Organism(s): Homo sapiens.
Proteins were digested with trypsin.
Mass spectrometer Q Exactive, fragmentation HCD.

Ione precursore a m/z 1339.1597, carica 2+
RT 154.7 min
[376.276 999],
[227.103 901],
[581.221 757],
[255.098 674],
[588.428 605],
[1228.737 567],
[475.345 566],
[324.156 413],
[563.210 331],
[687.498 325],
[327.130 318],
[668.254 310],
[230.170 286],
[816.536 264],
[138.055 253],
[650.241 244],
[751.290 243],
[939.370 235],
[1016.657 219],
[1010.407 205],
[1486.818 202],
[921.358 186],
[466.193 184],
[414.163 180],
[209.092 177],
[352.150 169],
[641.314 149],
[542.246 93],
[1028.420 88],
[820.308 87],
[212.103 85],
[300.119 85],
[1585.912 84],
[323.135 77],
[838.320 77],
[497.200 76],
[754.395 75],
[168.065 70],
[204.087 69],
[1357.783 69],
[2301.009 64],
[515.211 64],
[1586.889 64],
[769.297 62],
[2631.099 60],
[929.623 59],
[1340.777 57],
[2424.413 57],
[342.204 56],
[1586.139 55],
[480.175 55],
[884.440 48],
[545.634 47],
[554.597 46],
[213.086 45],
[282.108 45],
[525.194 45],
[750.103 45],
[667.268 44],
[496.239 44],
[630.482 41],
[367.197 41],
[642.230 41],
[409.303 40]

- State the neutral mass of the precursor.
  Applying (m/z − 1.00728) × 2 yields 2676.305 Da.

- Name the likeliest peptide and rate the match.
  (ac)-M(ox)EPNDSTSTAVEEPDSLEVLVK(tmt) 90%

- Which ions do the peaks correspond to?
  whole tag (230.170); b(2)-CH4SO (255.098); PDS-H2O internal (282.108); PDS internal (300.119); PND internal (327.130); LEV internal (342.204); b(3)-CH4SO (352.150); y(1) (376.276); PNDS internal (414.163); b(4)-CH4SO (466.193); y(2) (475.345); PNDST internal (515.211); PDSLE internal (542.246); b(5)-CH4SO (581.221); y(3) (588.428); PDSLEV internal (641.314); b(6)-CH4SO (668.254); y(4) (687.498); b(7)-CH4SO (769.297); y(5) (816.536); y(6) (929.623); y(7) (1016.657); b(10)-CH4SO (1028.420); y(9) (1228.737); y(10) (1357.783); y(11) (1486.818)

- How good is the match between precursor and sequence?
  Computed m/z 1339.1518, giving +5.9 ppm error.

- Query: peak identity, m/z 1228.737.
  The ion y(9) accounts for m/z 1228.737: the last 9 residues (PDSLEVLVK), charge 1+.

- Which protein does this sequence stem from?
  Large proline-rich protein BAG6 (BAG6, P46379), residues 1 to 22.

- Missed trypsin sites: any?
  No.